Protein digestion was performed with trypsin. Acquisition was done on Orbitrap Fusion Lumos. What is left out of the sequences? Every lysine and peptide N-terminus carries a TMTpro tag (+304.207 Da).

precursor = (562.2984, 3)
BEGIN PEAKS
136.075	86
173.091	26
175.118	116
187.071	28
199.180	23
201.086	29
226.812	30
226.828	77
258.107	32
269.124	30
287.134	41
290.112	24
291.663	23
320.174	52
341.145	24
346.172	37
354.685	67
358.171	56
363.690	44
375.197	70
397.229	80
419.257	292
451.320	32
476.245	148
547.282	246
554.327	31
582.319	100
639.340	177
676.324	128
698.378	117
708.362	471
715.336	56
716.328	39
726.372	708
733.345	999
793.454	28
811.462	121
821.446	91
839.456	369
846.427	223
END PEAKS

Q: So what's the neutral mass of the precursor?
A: That works out to 1683.873 Da: (m/z − 1.00728) × 3.

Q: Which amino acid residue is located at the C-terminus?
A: R = arginine.

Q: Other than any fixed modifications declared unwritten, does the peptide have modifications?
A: No, none to report.

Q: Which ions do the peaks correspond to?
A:
ion	m/z
y1	175.118
y3	375.197
y4	476.245
y5	547.282
y6	676.324
y7	733.345
y8	846.427
b1	419.257
b2	582.319
b3	639.340
b4	726.372
b5	839.456
y2-NH3	287.134
y3-NH3	358.171
y7-H2O	715.336
b4-H2O	708.362
b5-H2O	821.446
a2	554.327
a4	698.378
a5	811.462
int(AT)	173.091
int(GE)	187.071
int(EA)	201.086
int(GEA)	258.107
immonium Y	136.075

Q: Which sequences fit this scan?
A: NYGSLIGEATAER (0.99)

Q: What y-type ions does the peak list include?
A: y1, y3, y4, y5, y6, y7 and y8.

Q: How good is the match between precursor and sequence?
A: The m/z should be 562.2990 in theory, so the error is -1.1 ppm.